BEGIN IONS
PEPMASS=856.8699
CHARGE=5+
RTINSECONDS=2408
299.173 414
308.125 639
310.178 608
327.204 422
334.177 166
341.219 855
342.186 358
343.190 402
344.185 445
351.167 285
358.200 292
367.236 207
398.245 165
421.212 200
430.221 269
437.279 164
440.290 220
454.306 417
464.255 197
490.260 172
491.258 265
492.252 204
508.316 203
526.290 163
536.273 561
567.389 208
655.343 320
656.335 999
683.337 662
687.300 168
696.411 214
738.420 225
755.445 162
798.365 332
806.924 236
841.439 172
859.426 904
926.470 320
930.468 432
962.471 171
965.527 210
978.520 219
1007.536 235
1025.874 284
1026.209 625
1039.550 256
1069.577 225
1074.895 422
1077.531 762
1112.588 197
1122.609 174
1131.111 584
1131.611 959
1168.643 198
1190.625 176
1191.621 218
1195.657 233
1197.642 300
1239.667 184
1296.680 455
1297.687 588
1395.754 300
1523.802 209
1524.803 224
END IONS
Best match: LLINLASGYLFGSGEDQLKPAGAEALKQVGSILKDFPEYK
Confidence: good, 90%
Modifications: none
Formula: C197H311N47O59
Theoretical neutral mass: 4279.2780 Da
Protein's organism: Nitrospira moscoviensis
Order not shown by the fragments: L1-N4, A6-Y9, G12-K19, P20-K27, S31-I32, P37-E38, Y39-K40
What each peak is: y21(2+) isotope = 1131.611; int. LIN = 341.219; y5 = 683.337; int. SGY = 308.125; y29(3+) isotope = 1026.209; y2 = 310.178; y11 isotope = 1297.687; y21(2+) = 1131.111; y4 = 536.273; y11 = 1296.680; y30(3+) = 1074.895; b4 = 454.306; int. NLA = 299.173; y6 = 798.365; y7 = 926.470; y12 = 1395.754; y29(3+) = 1025.874; y8 = 1039.550; y13 isotope = 1524.803; y13 = 1523.802; b5 = 567.389; y3-18 = 421.212; y31(3+) = 1112.588; y10 = 1239.667; y21-17(2+) = 1122.609; int. GYL = 334.177; b4-17 = 437.279

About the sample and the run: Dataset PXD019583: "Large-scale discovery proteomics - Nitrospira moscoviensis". The sample is from Nitrospira moscoviensis. Sample details: strain: M-1; genome: NZ_CP011801.1; material: cells; medium: NOB mineral salts medium with nitrite; setting: membrane bioreactor, steady state; extract: membrane protein fraction (DDM solubilised). Cleaved with trypsin. Measured on Q Exactive.